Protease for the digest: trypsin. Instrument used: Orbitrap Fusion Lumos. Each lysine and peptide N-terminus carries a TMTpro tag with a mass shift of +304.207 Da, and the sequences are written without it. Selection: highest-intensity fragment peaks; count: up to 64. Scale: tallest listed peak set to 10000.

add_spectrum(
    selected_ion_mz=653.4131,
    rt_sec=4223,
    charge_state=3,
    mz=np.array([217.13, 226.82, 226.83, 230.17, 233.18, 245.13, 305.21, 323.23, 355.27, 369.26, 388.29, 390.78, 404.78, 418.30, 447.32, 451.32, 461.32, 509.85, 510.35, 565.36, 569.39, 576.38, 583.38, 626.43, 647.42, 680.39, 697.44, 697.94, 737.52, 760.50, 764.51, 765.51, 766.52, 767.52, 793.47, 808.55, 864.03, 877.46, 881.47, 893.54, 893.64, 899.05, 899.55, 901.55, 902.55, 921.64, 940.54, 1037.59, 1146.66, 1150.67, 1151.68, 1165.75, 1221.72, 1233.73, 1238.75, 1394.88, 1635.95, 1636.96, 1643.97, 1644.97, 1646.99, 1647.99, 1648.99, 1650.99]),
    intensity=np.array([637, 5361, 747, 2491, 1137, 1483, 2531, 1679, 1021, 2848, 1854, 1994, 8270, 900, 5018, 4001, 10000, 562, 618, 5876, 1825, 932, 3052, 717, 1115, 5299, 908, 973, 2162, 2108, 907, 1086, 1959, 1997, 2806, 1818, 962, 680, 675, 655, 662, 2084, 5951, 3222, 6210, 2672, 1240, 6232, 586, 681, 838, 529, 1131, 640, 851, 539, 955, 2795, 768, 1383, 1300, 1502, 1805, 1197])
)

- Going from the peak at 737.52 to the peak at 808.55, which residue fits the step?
  The gap comes to 71.03. The residue that fits is alanine (A), residue mass 71.04.

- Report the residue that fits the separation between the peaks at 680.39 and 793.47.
  That is a gap of 113.08, so it matches leucine or isoleucine (L/I) (residue mass 113.08).

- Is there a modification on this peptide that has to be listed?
  No, none to report.

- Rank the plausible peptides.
  KALPFIDNK (confident, 99%)

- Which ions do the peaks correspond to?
  PF-28 internal at 217.13; PF internal at 245.13; intact tag at 305.21; b1^2+ at 369.26; b2^2+ at 404.78; y1 at 451.32; b3^2+ at 461.32; b4^2+ at 509.85; b4^2+ isotope at 510.35; y2 at 565.36; b5^2+ at 583.38; y3 at 680.39; b7^2+ at 697.44; b7^2+ isotope at 697.94; b1 at 737.52; y4 at 793.47; b2 at 808.55; a3 at 893.64; b3 at 921.64; y5 at 940.54; y6 at 1037.59; y7 at 1150.67; y7 isotope at 1151.68; b5 at 1165.75; y8 at 1221.72

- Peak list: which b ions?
  b1, b2, b3, b4, b5 and b7.

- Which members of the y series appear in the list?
  y1, y2, y3, y4, y5, y6, y7 and y8.